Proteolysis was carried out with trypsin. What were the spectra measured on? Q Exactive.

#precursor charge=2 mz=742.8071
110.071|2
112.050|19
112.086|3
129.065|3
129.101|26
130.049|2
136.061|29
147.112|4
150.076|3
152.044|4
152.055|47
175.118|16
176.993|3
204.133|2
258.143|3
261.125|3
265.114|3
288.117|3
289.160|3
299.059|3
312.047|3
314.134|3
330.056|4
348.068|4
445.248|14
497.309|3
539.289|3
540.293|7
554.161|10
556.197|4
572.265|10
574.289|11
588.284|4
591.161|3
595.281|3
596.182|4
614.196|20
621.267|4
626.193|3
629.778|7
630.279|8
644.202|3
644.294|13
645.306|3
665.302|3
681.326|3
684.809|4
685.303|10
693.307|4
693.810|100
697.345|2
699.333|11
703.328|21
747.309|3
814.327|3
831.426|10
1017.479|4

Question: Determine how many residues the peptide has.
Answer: 14 residues.

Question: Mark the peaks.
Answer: 112.086 immonium R-NH3 | 129.065 b2 | 175.118 y1 | 258.143 internal EK | 289.160 y2 | 445.248 y4 | 556.197 b7-H3PO4 | 572.265 y11-H3PO4²⁺ | 574.289 y5 | 629.778 y12-H3PO4²⁺ | 630.279 y12-H3PO4²⁺ 13C | 665.302 y13-H3PO4²⁺ | 693.810 precursor-H3PO4²⁺ | 703.328 y6 | 831.426 y7 | 1017.479 y9

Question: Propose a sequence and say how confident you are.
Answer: GADS[Phospho]GGEKEEGVNR - confident, 99%